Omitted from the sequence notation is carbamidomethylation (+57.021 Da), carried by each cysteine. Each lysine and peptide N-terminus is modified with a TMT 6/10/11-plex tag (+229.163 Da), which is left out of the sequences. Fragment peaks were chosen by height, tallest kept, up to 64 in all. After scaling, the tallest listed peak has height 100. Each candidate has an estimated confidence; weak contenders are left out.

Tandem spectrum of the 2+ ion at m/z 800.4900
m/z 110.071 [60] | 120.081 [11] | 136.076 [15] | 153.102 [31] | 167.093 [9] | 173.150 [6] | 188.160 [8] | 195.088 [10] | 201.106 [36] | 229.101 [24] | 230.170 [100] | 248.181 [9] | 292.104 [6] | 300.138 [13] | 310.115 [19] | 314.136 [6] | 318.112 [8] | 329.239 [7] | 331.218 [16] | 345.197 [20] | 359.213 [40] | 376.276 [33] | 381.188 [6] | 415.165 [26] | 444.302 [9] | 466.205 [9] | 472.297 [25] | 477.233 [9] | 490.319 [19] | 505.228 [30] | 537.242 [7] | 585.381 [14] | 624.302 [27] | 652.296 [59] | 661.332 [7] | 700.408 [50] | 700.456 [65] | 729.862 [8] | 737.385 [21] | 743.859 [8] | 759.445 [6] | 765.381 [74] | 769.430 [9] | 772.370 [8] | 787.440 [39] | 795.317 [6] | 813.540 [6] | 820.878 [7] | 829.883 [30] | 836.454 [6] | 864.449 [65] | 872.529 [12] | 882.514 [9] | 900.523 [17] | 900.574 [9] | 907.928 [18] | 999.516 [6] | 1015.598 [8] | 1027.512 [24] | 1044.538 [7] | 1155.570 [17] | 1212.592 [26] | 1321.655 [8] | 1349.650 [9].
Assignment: ELLDSLPLNK (high)
PTMs: only the fixed ones | Mass error: +0.3 ppm | Share of listed intensity explained: 37% | Bond coverage: 8 of 9 | Protein match: Cell division cycle protein 16 homolog (Cdc16, Q8R349) | Location: 183-192 | Protein's organism: Mus musculus
Fragment assignments: 376.276 [y1], 490.319 [y2], 700.456 [y4], 813.540 [y5], 900.574 [y6], 1015.598 [y7], 359.213 [b1], 472.297 [b2], 585.381 [b3], 700.408 [b4], 787.440 [b5], 900.523 [b6], 769.430 [b5-H2O], 882.514 [b6-H2O], 331.218 [a1], 444.302 [a2], 759.445 [a5], 872.529 [a6], 230.170 [tag ion]

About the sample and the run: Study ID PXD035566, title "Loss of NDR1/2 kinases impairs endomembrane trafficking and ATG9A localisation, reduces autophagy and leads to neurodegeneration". The sample originates from Mus musculus. Recorded for this sample: strain: C57BL/6J background; material: hippocampus; time: postnatal day 20; extract: total proteome (phospho-enrichment flow-through), high-pH reversed-phase fraction; tmt mix: 5 control and 5 Ndr1/2 double knockout hippocampi; fraction: high-pH fraction 4. Cleavage enzyme: trypsin. Fragmentation was carried out by HCD, with Orbitrap Eclipse as the instrument.